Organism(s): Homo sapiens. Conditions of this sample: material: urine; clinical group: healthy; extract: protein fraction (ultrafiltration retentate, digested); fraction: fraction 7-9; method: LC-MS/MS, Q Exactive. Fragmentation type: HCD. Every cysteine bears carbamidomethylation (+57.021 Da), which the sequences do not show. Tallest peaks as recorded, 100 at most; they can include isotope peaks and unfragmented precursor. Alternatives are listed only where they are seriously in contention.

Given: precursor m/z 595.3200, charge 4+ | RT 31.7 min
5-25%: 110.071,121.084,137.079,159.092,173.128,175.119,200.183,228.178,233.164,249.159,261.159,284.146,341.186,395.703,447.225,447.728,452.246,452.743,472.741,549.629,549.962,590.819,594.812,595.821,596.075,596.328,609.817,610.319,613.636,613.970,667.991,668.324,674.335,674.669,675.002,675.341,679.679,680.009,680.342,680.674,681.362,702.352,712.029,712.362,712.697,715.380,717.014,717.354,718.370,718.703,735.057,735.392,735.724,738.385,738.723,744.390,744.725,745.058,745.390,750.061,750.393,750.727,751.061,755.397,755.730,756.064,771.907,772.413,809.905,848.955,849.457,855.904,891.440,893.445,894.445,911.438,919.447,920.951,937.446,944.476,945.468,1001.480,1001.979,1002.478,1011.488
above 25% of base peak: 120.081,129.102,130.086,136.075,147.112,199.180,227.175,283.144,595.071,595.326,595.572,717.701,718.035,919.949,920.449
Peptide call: LLIYDNNKRPSGIPDRFSGSK as its M+1 isotope (40%); alternatively LLIYDN[+0.9840]NKRPSGIPDRFSGSK (25%); alternatively LLIYDNN[+0.9840]KRPSGIPDRFSGSK (25%)
From protein: Immunoglobulin lambda variable 1-51 (IGLV1-51, P01701)
Residues: 66-86
Organism: Homo sapiens
Observed mass: 2377.251 Da (M+1 peak)
Fragment assignments (first sequence): 147.112 y1 +K; 681.362 y6; 341.186 y6^2+; 893.445 y8 +PD; 447.225 y8^2+; 680.009 y18^3+; 717.701 y19^3+ +I; 755.397 y20^3+ +L; 227.175 b2 +LL; 848.955 b15^2+; 715.380 b19^3+; 744.390 b20^3+ +S; 129.102 y1-H2O; 130.086 y1-NH3; 199.180 a2; 590.819 precursor-NH3^4+; 595.071 precursor^4+; 452.246 internal PSGIP; 120.081 imm(F); 136.075 imm(Y); 121.084 imm(F) iso1; 137.079 imm(Y) iso1; 200.183 a2 iso1; 228.178 b2 iso1; 447.728 y8^2+ iso1; 595.326 precursor^4+ iso1; 595.572 precursor^4+ iso2; 595.821 precursor^4+ iso3; 680.342 y18^3+ iso1; 680.674 y18^3+ iso2; 718.035 y19^3+ iso1; 718.370 y19^3+ iso2; 718.703 y19^3+ iso3; 744.725 b20^3+ iso1; 745.058 b20^3+ iso2; 745.390 b20^3+ iso3; 755.730 y20^3+ iso1; 756.064 y20^3+ iso2; 849.457 b15^2+ iso1; 894.445 y8 iso1